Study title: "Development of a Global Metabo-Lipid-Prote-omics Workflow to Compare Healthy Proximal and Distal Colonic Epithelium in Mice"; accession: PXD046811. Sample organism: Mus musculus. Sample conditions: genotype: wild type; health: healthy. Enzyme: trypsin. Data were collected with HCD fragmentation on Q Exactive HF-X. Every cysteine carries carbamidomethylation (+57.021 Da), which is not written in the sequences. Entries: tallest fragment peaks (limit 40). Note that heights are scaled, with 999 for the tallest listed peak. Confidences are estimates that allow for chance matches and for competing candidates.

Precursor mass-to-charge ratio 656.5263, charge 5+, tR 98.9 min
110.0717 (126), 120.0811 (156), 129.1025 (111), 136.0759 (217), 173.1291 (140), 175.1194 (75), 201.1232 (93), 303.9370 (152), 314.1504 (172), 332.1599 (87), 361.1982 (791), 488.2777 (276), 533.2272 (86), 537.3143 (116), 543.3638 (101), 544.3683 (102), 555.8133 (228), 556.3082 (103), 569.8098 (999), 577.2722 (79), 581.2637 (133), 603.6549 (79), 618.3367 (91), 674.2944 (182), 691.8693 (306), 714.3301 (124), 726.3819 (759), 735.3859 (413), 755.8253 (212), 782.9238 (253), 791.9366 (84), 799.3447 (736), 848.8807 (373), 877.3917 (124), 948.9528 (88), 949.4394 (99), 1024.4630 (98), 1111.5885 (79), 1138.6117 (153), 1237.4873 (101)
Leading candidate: RVIQNHLNYPFSIVSYADHFYHTDWR, 0.99
Elemental formula: C153H212N42O40
Precursor mass error: +3.2 ppm
Intensity explained: 84%
Backbone bonds with an ion: 16 of 25
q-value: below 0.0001
Measured neutral mass: 3277.595 Da
Residues whose order the peaks leave open: R1-N8, A17-D18, T23-D24
Annotated peaks: y1 +R (175.1194); y2 +W (361.1982); y4 +TD (577.2722); y5 +H (714.3301); y6 +Y (877.3917); y7 +F (1024.4630); y8^2 +H (581.2637); y10^2 +AD (674.2944); y11^2 +Y (755.8253); y12^2 +S (799.3447); y12^3 (533.2272); y13^2 +V (848.8807); b8^2 (488.2777); b9 +Y (1138.6117); b9^2 (569.8098); b10^2 +P (618.3367); b11^2 +F (691.8693); b12^2 +S (735.3859); b13^2 +I (791.9366); b2-NH3^2 (120.0811); b12-H2O^2 (726.3819); b13-H2O^2 (782.9238); internal SI-CO (173.1291); internal SI (201.1232); internal PFS-H2O (314.1504); internal PFS (332.1599); Imm-H (110.0717); Imm-Y (136.0759)